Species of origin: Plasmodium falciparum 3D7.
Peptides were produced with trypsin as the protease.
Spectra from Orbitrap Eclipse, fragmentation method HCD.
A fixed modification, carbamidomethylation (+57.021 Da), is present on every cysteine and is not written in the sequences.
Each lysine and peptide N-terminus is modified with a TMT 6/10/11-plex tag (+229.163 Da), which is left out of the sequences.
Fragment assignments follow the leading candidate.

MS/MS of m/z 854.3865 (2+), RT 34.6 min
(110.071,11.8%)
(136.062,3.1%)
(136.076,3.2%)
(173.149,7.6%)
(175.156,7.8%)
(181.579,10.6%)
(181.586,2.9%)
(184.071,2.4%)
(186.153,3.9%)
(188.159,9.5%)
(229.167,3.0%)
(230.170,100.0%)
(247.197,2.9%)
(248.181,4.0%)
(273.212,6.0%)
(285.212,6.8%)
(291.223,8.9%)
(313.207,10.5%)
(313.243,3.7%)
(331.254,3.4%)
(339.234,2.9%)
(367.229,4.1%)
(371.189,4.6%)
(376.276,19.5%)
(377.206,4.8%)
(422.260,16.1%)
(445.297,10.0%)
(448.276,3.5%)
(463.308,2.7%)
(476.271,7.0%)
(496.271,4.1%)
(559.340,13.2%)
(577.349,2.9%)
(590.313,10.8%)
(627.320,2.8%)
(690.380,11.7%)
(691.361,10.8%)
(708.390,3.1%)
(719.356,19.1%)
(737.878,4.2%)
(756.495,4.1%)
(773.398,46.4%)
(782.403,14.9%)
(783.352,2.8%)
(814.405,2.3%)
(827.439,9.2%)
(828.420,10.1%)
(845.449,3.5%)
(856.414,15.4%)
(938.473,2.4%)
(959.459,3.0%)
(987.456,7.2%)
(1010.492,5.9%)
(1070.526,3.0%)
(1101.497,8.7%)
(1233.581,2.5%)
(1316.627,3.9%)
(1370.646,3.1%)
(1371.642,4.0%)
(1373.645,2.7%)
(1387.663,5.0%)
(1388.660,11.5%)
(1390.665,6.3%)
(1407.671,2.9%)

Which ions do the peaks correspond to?
y1 376.276 | b1 377.206 | b4 783.352 | y2-H3PO4 445.297 | y3-H3PO4 559.340 | y4-H3PO4 690.380 | y5-H3PO4 827.439 | y7-H3PO4 1070.526 | y8-H3PO4 1233.581 | b2-CH4SO 476.271 | b3-CH4SO 590.313 | b4-CH4SO 719.356 | b5-CH4SO 856.414 | b6-CH4SO 987.456 | b7-CH4SO 1101.497 | immonium H 110.071 | immonium Y 136.076 | cleaved tag 230.170

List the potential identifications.
M[Oxidation]YNEHMNS[Phospho]K (prob. 95%)

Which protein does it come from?
Protein FAM33A (PF3D7_0307500, O97253), residues 155 to 163.

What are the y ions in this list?
y1.